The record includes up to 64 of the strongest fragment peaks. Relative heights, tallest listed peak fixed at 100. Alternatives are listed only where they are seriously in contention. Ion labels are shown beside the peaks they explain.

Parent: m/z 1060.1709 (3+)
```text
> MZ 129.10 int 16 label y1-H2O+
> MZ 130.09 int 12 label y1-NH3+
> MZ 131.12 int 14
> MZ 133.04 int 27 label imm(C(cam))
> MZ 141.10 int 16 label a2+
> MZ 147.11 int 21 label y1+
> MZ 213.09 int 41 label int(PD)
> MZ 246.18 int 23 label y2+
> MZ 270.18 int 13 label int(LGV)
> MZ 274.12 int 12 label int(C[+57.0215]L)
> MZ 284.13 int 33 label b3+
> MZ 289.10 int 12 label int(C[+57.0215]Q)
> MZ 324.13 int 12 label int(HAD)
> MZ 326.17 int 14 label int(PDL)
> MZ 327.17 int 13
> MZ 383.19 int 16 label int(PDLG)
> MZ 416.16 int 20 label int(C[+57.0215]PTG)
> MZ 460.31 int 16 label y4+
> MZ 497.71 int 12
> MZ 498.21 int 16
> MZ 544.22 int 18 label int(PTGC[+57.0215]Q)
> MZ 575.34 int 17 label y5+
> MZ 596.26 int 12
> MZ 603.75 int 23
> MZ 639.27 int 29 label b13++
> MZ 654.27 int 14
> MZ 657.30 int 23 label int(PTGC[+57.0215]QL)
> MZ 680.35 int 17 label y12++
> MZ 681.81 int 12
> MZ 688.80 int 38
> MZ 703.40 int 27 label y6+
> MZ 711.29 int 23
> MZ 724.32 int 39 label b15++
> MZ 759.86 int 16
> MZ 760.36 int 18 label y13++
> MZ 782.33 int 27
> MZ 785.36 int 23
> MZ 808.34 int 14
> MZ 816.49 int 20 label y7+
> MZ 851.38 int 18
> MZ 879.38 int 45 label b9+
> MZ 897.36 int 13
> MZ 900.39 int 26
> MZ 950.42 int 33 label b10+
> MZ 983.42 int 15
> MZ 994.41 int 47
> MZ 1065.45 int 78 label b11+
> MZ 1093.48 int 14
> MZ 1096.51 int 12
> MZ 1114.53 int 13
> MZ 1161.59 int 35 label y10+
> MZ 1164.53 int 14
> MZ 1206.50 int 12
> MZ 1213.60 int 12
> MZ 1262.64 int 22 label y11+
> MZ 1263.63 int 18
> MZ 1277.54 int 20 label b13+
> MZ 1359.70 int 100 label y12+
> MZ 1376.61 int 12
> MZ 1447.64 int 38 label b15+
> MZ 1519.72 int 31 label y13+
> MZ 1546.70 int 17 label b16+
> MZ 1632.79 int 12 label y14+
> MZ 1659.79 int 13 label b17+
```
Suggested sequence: APDAGGC[+57.0215]LHADPDLGVLC[+57.0215]PTGC[+57.0215]QLQDTLVK [confident]
PTMs: carbamidomethylation on C7, carbamidomethylation on C18 and carbamidomethylation on C22
Stretches of unproven order: A1-D3, A4-H9, P12-D13, L14-G15, G21-Q23, T27-L28

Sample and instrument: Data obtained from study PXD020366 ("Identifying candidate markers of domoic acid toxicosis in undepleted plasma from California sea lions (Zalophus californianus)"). The sample was obtained from Zalophus californianus. Sample conditions: material: plasma, undepleted. Peptides were generated by digestion with trypsin. The mass spectrometer was Orbitrap Fusion Lumos.